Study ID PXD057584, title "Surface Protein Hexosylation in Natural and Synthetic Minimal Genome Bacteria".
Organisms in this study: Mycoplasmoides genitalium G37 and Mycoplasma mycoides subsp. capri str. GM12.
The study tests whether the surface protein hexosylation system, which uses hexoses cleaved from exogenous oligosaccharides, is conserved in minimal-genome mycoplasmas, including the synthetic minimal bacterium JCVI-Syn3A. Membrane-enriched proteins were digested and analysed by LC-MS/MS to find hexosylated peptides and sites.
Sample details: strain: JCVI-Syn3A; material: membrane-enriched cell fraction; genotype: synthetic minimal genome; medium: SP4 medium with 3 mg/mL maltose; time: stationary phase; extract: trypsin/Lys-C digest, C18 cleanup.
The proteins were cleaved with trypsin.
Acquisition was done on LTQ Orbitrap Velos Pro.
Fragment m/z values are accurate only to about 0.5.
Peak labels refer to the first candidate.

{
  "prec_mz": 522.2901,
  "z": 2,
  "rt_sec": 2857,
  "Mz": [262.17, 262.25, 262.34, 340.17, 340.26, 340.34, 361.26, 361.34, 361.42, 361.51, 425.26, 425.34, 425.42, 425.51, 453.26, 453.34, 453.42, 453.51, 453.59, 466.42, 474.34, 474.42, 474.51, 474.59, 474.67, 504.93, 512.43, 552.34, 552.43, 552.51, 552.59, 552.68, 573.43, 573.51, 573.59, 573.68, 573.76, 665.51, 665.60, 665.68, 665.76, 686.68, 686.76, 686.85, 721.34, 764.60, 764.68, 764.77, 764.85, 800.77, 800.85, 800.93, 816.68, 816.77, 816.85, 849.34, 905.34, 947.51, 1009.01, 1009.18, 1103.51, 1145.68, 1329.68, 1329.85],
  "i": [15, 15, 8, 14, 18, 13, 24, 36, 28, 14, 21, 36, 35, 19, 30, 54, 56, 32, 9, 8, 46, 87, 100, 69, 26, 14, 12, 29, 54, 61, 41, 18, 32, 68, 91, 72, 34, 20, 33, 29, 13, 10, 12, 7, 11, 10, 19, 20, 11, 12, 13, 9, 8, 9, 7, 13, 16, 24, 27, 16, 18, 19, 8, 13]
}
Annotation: y2 = 262.25; y3 = 361.34; y4 = 474.51; y5 = 573.59; y6 = 686.76; y7 = 800.85; b3-H2O = 340.26; b4-H2O = 453.42; b5-H2O = 552.51; b6-H2O = 665.60; b7-H2O = 764.77
Candidate: ENNLVIVDK
Estimated probability: 90%
Error: -0.2 ppm | Source protein: Large ribosomal subunit protein uL4 (rplD, P61065) | Position in protein: 120-128 | Stretches of unproven order: E1-N2, D8-K9